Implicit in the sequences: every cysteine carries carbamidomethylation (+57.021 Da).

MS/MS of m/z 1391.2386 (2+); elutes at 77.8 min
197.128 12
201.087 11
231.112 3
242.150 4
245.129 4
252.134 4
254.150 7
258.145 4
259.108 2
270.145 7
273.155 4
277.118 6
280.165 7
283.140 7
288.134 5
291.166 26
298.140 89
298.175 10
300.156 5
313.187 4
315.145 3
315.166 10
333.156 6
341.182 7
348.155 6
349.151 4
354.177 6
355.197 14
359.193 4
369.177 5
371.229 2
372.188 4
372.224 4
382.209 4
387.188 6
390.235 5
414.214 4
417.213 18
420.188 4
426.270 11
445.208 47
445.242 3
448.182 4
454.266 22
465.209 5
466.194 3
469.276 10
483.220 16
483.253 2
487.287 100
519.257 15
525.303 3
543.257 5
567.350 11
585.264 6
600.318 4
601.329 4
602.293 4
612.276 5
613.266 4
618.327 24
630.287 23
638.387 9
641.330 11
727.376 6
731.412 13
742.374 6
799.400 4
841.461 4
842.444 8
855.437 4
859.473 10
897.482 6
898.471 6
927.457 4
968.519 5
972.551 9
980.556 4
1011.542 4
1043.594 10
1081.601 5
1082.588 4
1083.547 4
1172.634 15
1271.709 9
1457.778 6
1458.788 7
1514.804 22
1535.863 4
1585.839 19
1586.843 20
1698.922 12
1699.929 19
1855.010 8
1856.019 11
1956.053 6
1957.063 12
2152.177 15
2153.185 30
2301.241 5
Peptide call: GQPAEFPVTGVIAGWVEALQLMPVGSK - 99%
Molecular formula: C128H201N31O36S
Calculated monoisotopic mass: 2780.4571 Da
Share of listed intensity explained: 81%
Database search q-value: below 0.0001
Species: Aliivibrio salmonicida
Annotation:
mz,ion
291.166,y3
390.235,y4
487.287,y5
618.327,y6
731.412,y7
859.473,y8
972.551,y9
1043.594,y10
1172.634,y11
1271.709,y12
1457.778,y13
1514.804,y14
1585.839,y15
1698.922,y16
1855.010,y18
1956.053,y19
2152.177,y21
283.140,b3
354.177,b4
483.220,b5
630.287,b6
927.457,b9
1083.547,b11
273.155,y3-H2O
372.224,y4-H2O
469.276,y5-H2O
600.318,y6-H2O
841.461,y8-H2O
842.444,y8-NH3
465.209,b5-H2O
466.194,b5-NH3
612.276,b6-H2O
613.266,b6-NH3
602.293,a6
197.128,internal PV
201.087,internal AE
242.150,internal LQ
245.129,internal FP
254.150,internal PVG
258.145,internal VTG
259.108,internal EF-H2O
277.118,internal EF
280.165,internal PVT-H2O
298.140,internal PAE
298.175,internal PVT
300.156,internal VEA
313.187,internal ALQ
315.145,internal AGW
341.182,internal PVGS
348.155,internal AEF
355.197,internal PVTG
371.229,internal TGVI
414.214,internal AGWV
426.270,internal ALQL
445.208,internal PAEF
445.242,internal FPVT
454.266,internal PVTGV
567.350,internal PVTGVI
641.330,internal PAEFPV
1458.788,y13 M+1
1586.843,y15 M+1
1699.929,y16 M+1
1856.019,y18 M+1
1957.063,y19 M+1
2153.185,y21 M+1

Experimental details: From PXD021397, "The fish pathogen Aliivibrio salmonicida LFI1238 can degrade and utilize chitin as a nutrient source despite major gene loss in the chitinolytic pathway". The sample comes from Aliivibrio salmonicida LFI1238. Recorded for this sample: strain: LFI1238; medium: minimal medium with 1% beta-chitin as sole carbon source; time: mid-exponential phase. Proteolysis was carried out with trypsin. These are HCD spectra acquired on Q Exactive.